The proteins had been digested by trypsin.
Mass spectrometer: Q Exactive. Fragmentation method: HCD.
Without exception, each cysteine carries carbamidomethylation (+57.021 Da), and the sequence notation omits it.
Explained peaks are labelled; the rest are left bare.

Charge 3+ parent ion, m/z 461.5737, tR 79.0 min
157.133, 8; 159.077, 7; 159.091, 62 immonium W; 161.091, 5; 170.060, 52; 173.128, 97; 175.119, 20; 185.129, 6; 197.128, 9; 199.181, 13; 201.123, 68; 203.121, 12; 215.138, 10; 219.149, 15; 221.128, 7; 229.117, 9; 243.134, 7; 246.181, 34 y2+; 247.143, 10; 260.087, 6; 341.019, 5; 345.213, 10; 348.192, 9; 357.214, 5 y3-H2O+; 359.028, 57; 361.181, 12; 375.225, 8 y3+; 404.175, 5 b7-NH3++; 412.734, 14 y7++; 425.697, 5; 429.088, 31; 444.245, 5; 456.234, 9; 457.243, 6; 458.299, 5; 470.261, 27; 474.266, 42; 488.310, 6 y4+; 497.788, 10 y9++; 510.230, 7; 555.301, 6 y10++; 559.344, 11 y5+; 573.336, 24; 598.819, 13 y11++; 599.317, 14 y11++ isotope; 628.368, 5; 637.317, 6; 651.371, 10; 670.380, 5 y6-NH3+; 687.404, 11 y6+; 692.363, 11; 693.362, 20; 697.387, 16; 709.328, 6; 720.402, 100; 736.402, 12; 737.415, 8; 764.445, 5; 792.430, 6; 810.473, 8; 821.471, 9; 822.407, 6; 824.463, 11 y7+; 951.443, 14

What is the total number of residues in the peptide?
12 amino acid residues.

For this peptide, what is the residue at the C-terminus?
Residue: lysine (K).

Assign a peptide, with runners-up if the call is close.
WSDGLHQAIEVK
Estimated confidence: confident

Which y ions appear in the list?
y2, y3, y4, y5, y6, y7, y9, y10 and y11.